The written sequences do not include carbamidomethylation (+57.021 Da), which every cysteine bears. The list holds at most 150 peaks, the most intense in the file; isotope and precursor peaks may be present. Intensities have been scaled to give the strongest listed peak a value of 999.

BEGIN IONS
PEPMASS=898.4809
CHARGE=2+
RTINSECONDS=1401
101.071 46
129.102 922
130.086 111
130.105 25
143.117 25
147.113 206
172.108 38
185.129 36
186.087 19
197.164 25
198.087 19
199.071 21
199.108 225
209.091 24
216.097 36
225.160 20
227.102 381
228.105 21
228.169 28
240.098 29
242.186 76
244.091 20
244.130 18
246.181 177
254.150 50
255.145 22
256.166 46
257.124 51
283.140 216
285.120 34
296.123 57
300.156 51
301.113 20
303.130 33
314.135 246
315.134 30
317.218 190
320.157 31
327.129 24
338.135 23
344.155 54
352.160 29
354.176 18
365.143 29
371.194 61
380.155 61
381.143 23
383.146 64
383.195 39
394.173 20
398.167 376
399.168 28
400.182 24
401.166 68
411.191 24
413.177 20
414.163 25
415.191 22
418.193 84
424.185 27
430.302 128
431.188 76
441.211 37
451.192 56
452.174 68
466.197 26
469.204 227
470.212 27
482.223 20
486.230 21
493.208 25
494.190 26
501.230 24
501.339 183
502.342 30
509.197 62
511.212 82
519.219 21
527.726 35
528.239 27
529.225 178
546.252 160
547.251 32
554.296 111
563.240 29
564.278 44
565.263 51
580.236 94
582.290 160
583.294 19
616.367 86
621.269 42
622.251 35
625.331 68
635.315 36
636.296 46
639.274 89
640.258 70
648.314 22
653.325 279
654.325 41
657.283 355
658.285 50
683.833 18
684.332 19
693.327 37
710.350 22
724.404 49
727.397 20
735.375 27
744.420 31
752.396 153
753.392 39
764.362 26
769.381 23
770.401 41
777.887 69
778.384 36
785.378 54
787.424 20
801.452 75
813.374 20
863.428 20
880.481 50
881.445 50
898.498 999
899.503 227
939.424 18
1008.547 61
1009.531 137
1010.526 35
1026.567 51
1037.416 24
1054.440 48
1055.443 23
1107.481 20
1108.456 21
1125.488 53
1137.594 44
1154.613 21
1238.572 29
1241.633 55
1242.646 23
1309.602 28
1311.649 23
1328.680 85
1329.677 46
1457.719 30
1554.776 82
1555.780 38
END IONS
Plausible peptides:
  LKPESSQQPGQDALAVK, high, 99%
Mods: none | Formula: C77H130N22O27 | Precursor mass error: -0.2 ppm | Explained intensity: 53% | Cleavages seen: 13 of 16 | Precursor neutral mass: 1794.947 Da | Residues the ladder does not order: L1-K2, Q8-P9
Ions assigned:
mz,ion
101.071,imm(Q)
129.102,y_1-H2O
130.086,y_1-NH3
130.105,y_1-H2O iso1
147.113,y_1
225.160,b_2-NH3
228.169,y_2-H2O
242.186,b_2
246.181,y_2
256.166,int(ALA)
283.140,int(QPG)
285.120,int(SSQ-H2O)
296.123,int(PES-H2O)
300.156,int(DAL)
301.113,int(GQD)
303.130,int(SSQ)
314.135,int(PES)
317.218,y_3
344.155,int(SQQ)
354.176,int(QQP)
371.194,int(DALA)
398.167,int(PGQD)
399.168,int(PGQD) iso1
401.166,int(PESS)
430.302,y_4
431.188,int(SSQQ)
441.211,int(SQQP)
469.204,int(PGQDA)
501.339,y_5
502.342,y_5 iso1
529.225,int(PESSQ)
582.290,b_11-NH3²⁺
616.367,y_6
648.314,b_12²⁺
657.283,int(PESSQQ)
658.285,int(PESSQQ) iso1
683.833,b_13²⁺
684.332,b_13²⁺ iso1
727.397,y_7-NH3
744.420,y_7
752.396,b_7-H2O
769.381,y_15-NH3²⁺
770.401,b_7
777.887,y_15²⁺
778.384,y_15²⁺ iso1
801.452,y_8
880.481,y_9-H2O
881.445,b_8-NH3
1008.547,y_10-H2O
1009.531,y_10-NH3
1010.526,y_10-NH3 iso1
1026.567,y_10
1137.594,y_11-NH3
1154.613,y_11
1311.649,y_13-NH3
1328.680,y_13
1329.677,y_13 iso1
1457.719,y_14
1554.776,y_15
1555.780,y_15 iso1

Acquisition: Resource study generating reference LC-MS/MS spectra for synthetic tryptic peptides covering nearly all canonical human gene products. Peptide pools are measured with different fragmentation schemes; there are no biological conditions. Experimental condition: run type: standard. Ion dissociation was performed by HCD. Material: synthetic peptides.